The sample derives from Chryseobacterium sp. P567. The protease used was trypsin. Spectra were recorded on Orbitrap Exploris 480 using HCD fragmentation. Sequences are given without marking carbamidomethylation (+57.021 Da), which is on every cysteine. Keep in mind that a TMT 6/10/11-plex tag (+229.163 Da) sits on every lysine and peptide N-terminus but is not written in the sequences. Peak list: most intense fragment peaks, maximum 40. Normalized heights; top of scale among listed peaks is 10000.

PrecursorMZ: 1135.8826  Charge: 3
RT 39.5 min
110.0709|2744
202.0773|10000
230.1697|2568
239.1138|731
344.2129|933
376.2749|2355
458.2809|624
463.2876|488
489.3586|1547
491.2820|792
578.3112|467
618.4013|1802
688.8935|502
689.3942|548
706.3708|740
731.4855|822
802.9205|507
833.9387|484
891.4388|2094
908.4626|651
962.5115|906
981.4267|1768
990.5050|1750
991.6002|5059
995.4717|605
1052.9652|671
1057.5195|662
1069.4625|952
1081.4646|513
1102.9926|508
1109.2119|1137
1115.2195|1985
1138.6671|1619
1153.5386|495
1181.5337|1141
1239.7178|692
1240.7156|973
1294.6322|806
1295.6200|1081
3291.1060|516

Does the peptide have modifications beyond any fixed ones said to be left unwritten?
Affirmative: oxidation on M10.

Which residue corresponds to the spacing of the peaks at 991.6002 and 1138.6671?
Delta = 147.0669; match: phenylalanine (F) (residue mass 147.0684).

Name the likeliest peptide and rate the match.
#1 NFSQCDSLLM[+15.9949]GNECGAHTFPYIEIK (confidence 0.99)

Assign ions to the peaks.
376.2749 is y1 | 489.3586 is y2 | 618.4013 is y3 | 731.4855 is y4 | 991.6002 is y6 | 1138.6671 is y7 | 1239.7178 is y8 | 688.8935 is y9²⁺ | 344.2129 is b1 | 491.2820 is b2 | 578.3112 is b3 | 706.3708 is b4 | 981.4267 is b6 | 1181.5337 is b8 | 1294.6322 is b9 | 463.2876 is a2 | 239.1138 is HT internal | 110.0709 is Imm-H | 230.1697 is whole tag | 689.3942 is y9²⁺ 13C | 1240.7156 is y8 13C

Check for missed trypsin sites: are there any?
Count: 0.

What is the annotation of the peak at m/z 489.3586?
Identity of m/z 489.3586: y2 - the last 2 residues (IK), charge 1+.

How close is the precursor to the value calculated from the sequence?
+0.4 ppm, based on a calculated m/z of 1135.8821.

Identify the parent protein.
Fe-S cluster assembly protein SufB (sufB, A0A1Z3W6R6, Chryseobacterium indologenes), residues 388 to 412 (not unique: other genes encoding it, 2).